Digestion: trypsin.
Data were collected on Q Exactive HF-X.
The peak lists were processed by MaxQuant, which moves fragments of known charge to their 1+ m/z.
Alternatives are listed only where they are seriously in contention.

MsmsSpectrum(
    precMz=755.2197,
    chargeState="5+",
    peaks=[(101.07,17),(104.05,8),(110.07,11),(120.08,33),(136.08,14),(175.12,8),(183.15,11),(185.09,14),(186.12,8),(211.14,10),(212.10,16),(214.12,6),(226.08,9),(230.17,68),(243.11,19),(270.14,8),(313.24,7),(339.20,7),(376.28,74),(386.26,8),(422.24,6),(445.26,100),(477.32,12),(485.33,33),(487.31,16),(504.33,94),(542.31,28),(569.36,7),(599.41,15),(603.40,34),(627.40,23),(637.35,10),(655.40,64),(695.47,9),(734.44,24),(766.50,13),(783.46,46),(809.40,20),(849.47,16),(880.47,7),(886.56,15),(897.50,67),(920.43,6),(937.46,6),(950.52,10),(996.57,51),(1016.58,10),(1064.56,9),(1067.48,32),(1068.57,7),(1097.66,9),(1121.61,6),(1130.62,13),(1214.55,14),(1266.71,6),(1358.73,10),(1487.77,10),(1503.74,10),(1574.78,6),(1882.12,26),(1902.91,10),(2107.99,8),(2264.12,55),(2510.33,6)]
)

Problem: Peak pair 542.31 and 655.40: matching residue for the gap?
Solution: The match is leucine or isoleucine (L/I): gap 113.09, residue mass 113.08.

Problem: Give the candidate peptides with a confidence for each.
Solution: [TMT6plex]-SQPLQNVSTVLQK[TMT6plex]PNPLYNQNTDMVQK[TMT6plex] (0.99)

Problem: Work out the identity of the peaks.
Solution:
445.26: b2
504.33: y2
376.28: y1
230.17: whole tag
897.50: b6
655.40: b4
996.57: b7
783.46: b5
603.40: y3
542.31: b3
1882.12: b13
734.44: y4
627.40: a4
243.11: int QN
101.07: imm(Q)
487.31: y2-NH3
849.47: y5
212.10: int PN
599.41: int LQK[TMT6plex]
136.08: imm(Y)
183.15: int PL-CO
211.14: int PL
950.52: y6
1064.56: y7
186.12: int NV-CO
104.05: imm(M)
880.47: b6-NH3
339.20: int QPL
569.36: int K[TMT6plex]PN
214.12: int NV
422.24: int PNPL
937.46: y14-NH3(2+)

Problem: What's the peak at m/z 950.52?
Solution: The peak at m/z 950.52 is y6: the last 6 residues (TDMVQK), charge 1+.

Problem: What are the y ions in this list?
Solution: y1, y2, y3, y4, y5, y6 and y7.

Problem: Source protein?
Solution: Isoform 2 of Clathrin interactor 1 (CLINT1, Q14677-2), residues 441 to 467.